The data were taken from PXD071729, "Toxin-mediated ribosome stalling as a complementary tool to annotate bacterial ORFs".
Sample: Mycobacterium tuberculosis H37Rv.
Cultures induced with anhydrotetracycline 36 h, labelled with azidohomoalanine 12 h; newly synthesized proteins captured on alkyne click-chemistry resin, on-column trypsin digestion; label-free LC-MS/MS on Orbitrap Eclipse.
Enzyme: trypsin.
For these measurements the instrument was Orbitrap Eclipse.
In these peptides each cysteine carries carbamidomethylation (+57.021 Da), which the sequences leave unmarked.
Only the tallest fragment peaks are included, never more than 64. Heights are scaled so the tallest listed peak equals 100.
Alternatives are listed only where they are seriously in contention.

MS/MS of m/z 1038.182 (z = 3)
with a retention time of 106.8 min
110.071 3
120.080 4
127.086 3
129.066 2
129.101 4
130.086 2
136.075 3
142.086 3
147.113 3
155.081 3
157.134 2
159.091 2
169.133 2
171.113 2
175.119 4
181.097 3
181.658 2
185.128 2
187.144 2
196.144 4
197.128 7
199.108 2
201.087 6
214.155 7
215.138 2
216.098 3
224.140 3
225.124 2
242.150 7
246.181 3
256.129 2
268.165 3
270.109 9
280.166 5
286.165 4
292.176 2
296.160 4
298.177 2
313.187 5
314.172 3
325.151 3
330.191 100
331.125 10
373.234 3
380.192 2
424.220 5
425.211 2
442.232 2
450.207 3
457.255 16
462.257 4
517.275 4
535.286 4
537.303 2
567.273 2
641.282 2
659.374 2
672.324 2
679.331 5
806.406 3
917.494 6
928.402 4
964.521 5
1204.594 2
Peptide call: QLAELPGDPTVFPGHWYSAEPSASLSEVK 0.90
Modifications: none
Protein match: Possible glyoxalase II (Hydroxyacylglutathione hydrolase) (GLX II) (Rv0634c, I6Y4A5)
Protein positions: 189-217
Neutral mass: 3111.524 Da
Stretches of unproven order: Q1-L2, L5-Y17, S18-E20, P21-L25, S26-E27
Peak annotations:
| m/z | ion |
|---|---|
| 110.071 | imm. H |
| 120.080 | imm. F |
| 129.101 | y1-18 |
| 130.086 | y1-17 |
| 136.075 | imm. Y |
| 147.113 | y1 |
| 159.091 | imm. W |
| 214.155 | a2 |
| 224.140 | b2-18 |
| 225.124 | b2-17 |
| 242.150 | b2 |
| 246.181 | y2 |
| 256.129 | int(PSA) |
| 268.165 | int(LPG) |
| 270.109 | int(PGD) |
| 280.166 | int(PTV-18) |
| 296.160 | b3-17 |
| 298.177 | int(PTV) |
| 313.187 | b3 |
| 314.172 | int(LAE) |
| 424.220 | b4-18 |
| 442.232 | b4 |
| 462.257 | y4 |
| 537.303 | b5-18 |
| 567.273 | int(PGDPTV) |
| 641.282 | int(PGHWY) |
| 806.406 | b8-18 |
| 917.494 | y9 |
| 1204.594 | y12 |